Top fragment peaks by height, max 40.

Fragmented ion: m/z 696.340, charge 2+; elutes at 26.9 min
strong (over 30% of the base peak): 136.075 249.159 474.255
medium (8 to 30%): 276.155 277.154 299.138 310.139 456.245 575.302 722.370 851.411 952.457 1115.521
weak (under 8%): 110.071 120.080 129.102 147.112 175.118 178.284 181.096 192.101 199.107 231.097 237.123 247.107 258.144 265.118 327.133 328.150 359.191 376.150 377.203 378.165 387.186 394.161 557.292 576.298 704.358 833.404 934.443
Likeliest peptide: LYYTEFTPTEK (secure, 99%)
Share of listed intensity explained: 95%
Bonds covered: 9 of 10
Protein match: Beta-2-microglobulin (B2M, P61769)
Position in protein: 85-95
Organism: Homo sapiens
Observed mass: 1390.665 Da
Cleavage: one end was not made by the enzyme
Order taken from the database: L1-Y2
Assigned peaks: 120.080 = imm(F) | 129.102 = y(1)-H2O | 136.075 = imm(Y) | 147.112 = y(1) | 181.096 = int TP-H2O | 199.107 = int TP | 231.097 = int TE | 237.123 = int YT-CO | 247.107 = int YT-H2O | 249.159 = a(2) | 258.144 = y(2)-H2O | 265.118 = int YT | 276.155 = y(2) | 277.154 = b(2) | 299.138 = int YY-CO | 310.139 = int PTE-H2O | 327.133 = int YY | 328.150 = int PTE | 359.191 = y(3)-H2O | 376.150 = int YTE-H2O | 377.203 = y(3) | 378.165 = int TEF | 394.161 = int YTE | 456.245 = y(4)-H2O | 474.255 = y(4) | 557.292 = y(5)-H2O | 575.302 = y(5) | 704.358 = y(6)-H2O | 722.370 = y(6) | 833.404 = y(7)-H2O | 851.411 = y(7) | 934.443 = y(8)-H2O | 952.457 = y(8) | 1115.521 = y(9)

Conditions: Organism(s): Homo sapiens. Sample conditions: material: conditioned medium; strain: leader subpopulation. enzyme=trypsin. Setup: Thermo Orbitrap Fusion Lumos Tribrid, HCD.